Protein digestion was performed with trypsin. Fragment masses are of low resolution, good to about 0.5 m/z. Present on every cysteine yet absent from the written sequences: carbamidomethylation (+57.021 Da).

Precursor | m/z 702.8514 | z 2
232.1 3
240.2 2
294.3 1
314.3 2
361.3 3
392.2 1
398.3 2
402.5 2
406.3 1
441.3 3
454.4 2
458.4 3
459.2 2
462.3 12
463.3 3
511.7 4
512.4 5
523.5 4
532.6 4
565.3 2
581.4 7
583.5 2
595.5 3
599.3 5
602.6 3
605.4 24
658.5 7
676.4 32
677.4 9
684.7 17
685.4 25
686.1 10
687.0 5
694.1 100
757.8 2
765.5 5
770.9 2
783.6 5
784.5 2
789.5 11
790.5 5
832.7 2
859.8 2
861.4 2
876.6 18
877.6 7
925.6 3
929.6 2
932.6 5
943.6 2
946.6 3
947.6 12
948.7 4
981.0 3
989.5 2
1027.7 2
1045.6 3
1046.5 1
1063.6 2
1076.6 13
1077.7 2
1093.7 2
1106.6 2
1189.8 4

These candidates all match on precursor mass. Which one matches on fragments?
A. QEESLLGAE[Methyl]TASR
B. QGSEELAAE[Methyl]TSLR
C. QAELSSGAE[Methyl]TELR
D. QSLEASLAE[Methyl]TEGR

D - QSLEASLAE[Methyl]TEGR.

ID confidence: high, 90%
Fragment annotation:
y_3 361.3
y_4 462.3
y_5 605.4
y_6 676.4
y_7 789.5
y_8 876.6
y_9 947.6
y_10 1076.6
y_11 1189.8
y_11++ 595.5
b_4 458.4
b_9 943.6
y_6-H2O 658.5
y_9-H2O 929.6
b_4-NH3 441.3
b_5-NH3 512.4
b_6-NH3 599.3
b_8-NH3 783.6
b_9-H2O 925.6
p-H2O++ 694.1
y_4 iso1 463.3
y_6 iso1 677.4
b_8-NH3 iso1 784.5
y_7 iso1 790.5
y_8 iso1 877.6
y_9 iso1 948.7
y_10 iso1 1077.7